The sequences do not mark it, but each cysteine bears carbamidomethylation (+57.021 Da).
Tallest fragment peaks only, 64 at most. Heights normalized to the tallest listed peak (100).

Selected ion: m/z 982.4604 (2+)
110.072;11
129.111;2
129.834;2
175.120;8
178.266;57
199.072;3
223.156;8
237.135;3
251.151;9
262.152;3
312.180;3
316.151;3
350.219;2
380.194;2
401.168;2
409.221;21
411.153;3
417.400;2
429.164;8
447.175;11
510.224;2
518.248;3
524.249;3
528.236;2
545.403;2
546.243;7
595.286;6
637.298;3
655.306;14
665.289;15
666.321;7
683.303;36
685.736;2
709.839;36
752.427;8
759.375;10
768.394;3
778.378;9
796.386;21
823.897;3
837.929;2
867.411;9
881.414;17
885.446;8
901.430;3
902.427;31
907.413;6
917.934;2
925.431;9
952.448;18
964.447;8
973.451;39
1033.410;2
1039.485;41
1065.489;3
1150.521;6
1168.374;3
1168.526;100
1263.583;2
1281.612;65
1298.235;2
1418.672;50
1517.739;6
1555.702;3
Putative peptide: ETSEVHIESASQAADFSR, very strong, 99%
Mods: none
Elemental formula: C81H126N24O33
Explained intensity: 81%
Bonds covered: 16 of 17
From protein: Hypothetical conserved protein (RHE_CH01819, Q2K974)
Organism: Rhizobium etli
Measured neutral mass: 1962.906 Da
Assigned peaks: Imm-H 110.072, y(1) 175.120, int. HI-CO 223.156, int. VH 237.135, int. HI 251.151, y(2) 262.152, int. SEV 316.151, int. VHI 350.219, int. HIE 380.194, y(3) 409.221, b(4)-H2O 429.164, b(4) 447.175, a(5) 518.248, y(4) 524.249, b(5)-H2O 528.236, b(5) 546.243, y(5) 595.286, a(6) 655.306, b(6)-H2O 665.289, y(6) 666.321, b(6) 683.303, y(13)(2+) 709.839, y(14)(2+) 759.375, a(7) 768.394, b(7)-H2O 778.378, b(7) 796.386, y(15)(2+) 823.897, y(16)(2+) 867.411, y(8) 881.414, b(8)-H2O 907.413, y(17)(2+) 917.934, b(8) 925.431, y(9) 952.448, prec-H2O(2+) 973.451, y(10) 1039.485, b(10)-H2O 1065.489, y(11)-H2O 1150.521, y(11) 1168.526, y(12) 1281.612, y(13) 1418.672, y(14) 1517.739, b(15) 1555.702

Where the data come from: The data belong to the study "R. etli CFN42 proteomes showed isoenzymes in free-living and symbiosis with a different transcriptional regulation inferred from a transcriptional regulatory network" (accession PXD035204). Species sampled: Rhizobium etli CFN 42. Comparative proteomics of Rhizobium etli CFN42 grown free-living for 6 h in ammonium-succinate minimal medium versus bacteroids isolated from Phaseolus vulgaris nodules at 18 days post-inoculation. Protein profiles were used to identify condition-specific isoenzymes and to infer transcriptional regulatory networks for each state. Proteolysis: trypsin. Spectra were acquired by HCD fragmentation; the instrument was LTQ.